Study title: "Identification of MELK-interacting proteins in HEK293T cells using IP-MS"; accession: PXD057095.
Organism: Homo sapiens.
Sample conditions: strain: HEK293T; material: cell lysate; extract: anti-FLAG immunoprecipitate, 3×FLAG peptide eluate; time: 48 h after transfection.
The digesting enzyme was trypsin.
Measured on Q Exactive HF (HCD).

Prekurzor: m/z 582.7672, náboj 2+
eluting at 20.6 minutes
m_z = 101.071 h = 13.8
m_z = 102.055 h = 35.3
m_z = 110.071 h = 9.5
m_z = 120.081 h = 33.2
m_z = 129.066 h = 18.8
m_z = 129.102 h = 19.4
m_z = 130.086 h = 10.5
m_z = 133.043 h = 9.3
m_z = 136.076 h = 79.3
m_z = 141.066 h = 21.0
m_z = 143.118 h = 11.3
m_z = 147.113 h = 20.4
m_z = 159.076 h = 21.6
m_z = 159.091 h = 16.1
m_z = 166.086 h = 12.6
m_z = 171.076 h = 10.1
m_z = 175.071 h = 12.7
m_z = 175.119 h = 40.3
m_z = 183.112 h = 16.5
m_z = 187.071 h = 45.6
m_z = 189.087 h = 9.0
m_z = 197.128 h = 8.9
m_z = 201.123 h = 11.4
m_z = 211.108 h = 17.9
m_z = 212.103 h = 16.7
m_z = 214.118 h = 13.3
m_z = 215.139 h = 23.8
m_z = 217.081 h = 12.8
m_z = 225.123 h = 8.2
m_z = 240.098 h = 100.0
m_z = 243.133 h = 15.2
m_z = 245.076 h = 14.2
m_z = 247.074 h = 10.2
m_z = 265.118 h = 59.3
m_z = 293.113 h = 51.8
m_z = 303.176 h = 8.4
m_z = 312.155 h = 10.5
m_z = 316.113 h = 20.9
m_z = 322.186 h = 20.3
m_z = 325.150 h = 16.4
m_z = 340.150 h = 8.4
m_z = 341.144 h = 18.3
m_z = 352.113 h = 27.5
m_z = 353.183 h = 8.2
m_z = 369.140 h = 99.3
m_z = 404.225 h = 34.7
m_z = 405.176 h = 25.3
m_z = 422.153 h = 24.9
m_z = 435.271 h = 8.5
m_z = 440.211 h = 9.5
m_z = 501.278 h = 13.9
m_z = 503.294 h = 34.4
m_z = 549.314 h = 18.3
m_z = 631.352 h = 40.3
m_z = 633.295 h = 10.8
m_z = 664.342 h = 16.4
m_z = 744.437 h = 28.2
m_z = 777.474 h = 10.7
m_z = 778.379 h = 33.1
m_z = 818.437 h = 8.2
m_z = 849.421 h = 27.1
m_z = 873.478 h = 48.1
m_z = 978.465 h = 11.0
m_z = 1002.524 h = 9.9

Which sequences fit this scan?
ADEANDNLFR 99%

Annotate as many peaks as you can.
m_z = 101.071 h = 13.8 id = ?
m_z = 102.055 h = 35.3 id = imm. E
m_z = 110.071 h = 9.5 id = ?
m_z = 120.081 h = 33.2 id = imm. F
m_z = 129.066 h = 18.8 id = ?
m_z = 129.102 h = 19.4 id = ?
m_z = 130.086 h = 10.5 id = ?
m_z = 133.043 h = 9.3 id = ?
m_z = 136.076 h = 79.3 id = ?
m_z = 141.066 h = 21.0 id = ?
m_z = 143.118 h = 11.3 id = ?
m_z = 147.113 h = 20.4 id = ?
m_z = 159.076 h = 21.6 id = a2
m_z = 159.091 h = 16.1 id = ?
m_z = 166.086 h = 12.6 id = ?
m_z = 171.076 h = 10.1 id = ?
m_z = 175.071 h = 12.7 id = ?
m_z = 175.119 h = 40.3 id = y1
m_z = 183.112 h = 16.5 id = ?
m_z = 187.071 h = 45.6 id = b2
m_z = 189.087 h = 9.0 id = ?
m_z = 197.128 h = 8.9 id = ?
m_z = 201.123 h = 11.4 id = ?
m_z = 211.108 h = 17.9 id = ?
m_z = 212.103 h = 16.7 id = ?
m_z = 214.118 h = 13.3 id = ?
m_z = 215.139 h = 23.8 id = ?
m_z = 217.081 h = 12.8 id = ?
m_z = 225.123 h = 8.2 id = ?
m_z = 240.098 h = 100.0 id = ?
m_z = 243.133 h = 15.2 id = ?
m_z = 245.076 h = 14.2 id = ?
m_z = 247.074 h = 10.2 id = ?
m_z = 265.118 h = 59.3 id = ?
m_z = 293.113 h = 51.8 id = ?
m_z = 303.176 h = 8.4 id = ?
m_z = 312.155 h = 10.5 id = ?
m_z = 316.113 h = 20.9 id = b3
m_z = 322.186 h = 20.3 id = y2
m_z = 325.150 h = 16.4 id = ?
m_z = 340.150 h = 8.4 id = ?
m_z = 341.144 h = 18.3 id = ?
m_z = 352.113 h = 27.5 id = ?
m_z = 353.183 h = 8.2 id = ?
m_z = 369.140 h = 99.3 id = b4-H2O
m_z = 404.225 h = 34.7 id = ?
m_z = 405.176 h = 25.3 id = ?
m_z = 422.153 h = 24.9 id = ?
m_z = 435.271 h = 8.5 id = y3
m_z = 440.211 h = 9.5 id = ?
m_z = 501.278 h = 13.9 id = ?
m_z = 503.294 h = 34.4 id = ?
m_z = 549.314 h = 18.3 id = y4
m_z = 631.352 h = 40.3 id = ?
m_z = 633.295 h = 10.8 id = ?
m_z = 664.342 h = 16.4 id = y5
m_z = 744.437 h = 28.2 id = ?
m_z = 777.474 h = 10.7 id = ?
m_z = 778.379 h = 33.1 id = y6
m_z = 818.437 h = 8.2 id = ?
m_z = 849.421 h = 27.1 id = y7
m_z = 873.478 h = 48.1 id = ?
m_z = 978.465 h = 11.0 id = y8
m_z = 1002.524 h = 9.9 id = ?

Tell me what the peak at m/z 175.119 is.
Ion y1 is the peak at m/z 175.119: the last residue (R), charge 1+.